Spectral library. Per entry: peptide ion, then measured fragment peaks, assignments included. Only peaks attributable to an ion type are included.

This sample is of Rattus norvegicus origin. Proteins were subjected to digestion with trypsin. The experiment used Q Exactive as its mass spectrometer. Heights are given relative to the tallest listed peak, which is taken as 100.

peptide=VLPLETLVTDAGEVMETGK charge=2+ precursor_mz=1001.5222
147.1130	6	y1+
183.1490	36	internal LP-CO
185.1650	16	a2+
197.1290	4	internal TL-H2O
204.1340	12	y2+
211.1440	44	internal LP
213.1600	10	b2+
215.1380	5	internal TL
305.1800	21	y3+
310.2110	7	b3+
314.2050	5	internal TLV
340.1870	56	internal PLE
416.2140	10	y4-H2O+
434.2250	20	y4+
441.2340	42	internal PLET
453.2720	5	internal LPLE
554.3190	29	internal PLETL
565.2640	35	y5+
635.3760	10	b6-H2O+
653.3860	33	b6+
664.3350	19	y6+
850.3940	25	y8+
886.4490	6	y17-H2O++
895.4520	11	y17++
921.4290	33	y9+
1036.4530	34	y10+
1119.4871	8	y11-H2O+
1137.5060	100	y11+
1236.5720	79	y12+
1349.6600	30	y13+
1450.7240	36	y14+
1579.7460	30	y15+
Estimated probability: 99%

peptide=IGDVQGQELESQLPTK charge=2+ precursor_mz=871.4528
129.1020	14	y1-H2O+
147.1130	15	y1+
171.1120	8	b2+
199.1070	19	internal PT
214.1540	12	internal QL-CO
216.0980	6	internal SQ
228.1340	20	internal VQ
242.1510	13	internal QL
248.1600	13	y2+
272.1240	12	internal GDV
286.1390	91	b3+
345.2140	100	y3+
357.2130	34	a4+
385.2080	12	b4+
458.2980	14	y4+
513.2640	7	b5+
670.3470	15	y12-H2O++
673.3870	25	y6+
915.5120	25	y8+
1044.5540	25	y9+
1229.6360	80	y11+
1340.6670	24	y12-NH3+
1357.6960	35	y12+
Estimated probability: 99%

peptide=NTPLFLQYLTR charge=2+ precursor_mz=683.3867
101.0710	13	immonium Q
120.0810	38	immonium F
136.0760	16	immonium Y
175.1190	13	y1+
188.1030	21	a2+
216.0970	13	b2+
276.1670	12	y2+
552.3090	12	y4+
674.3830	90	precursor-H2O++
680.3680	22	y5+
793.4540	49	y6+
940.5240	63	y7+
1053.5900	22	y8+
1150.6591	100	y9+
Estimated probability: 90%

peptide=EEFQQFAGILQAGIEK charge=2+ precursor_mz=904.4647
129.1020	41	y1-H2O+
147.1130	30	y1+
259.0900	29	b2+
388.1510	35	b3-H2O+
446.2600	47	y4+
517.2970	82	y5+
645.3600	21	y6+
758.4360	65	y7+
928.5530	100	y9+
999.5850	100	y10+
1257.6801	21	y12-NH3+
1274.7030	23	y12+
Estimated probability: 99%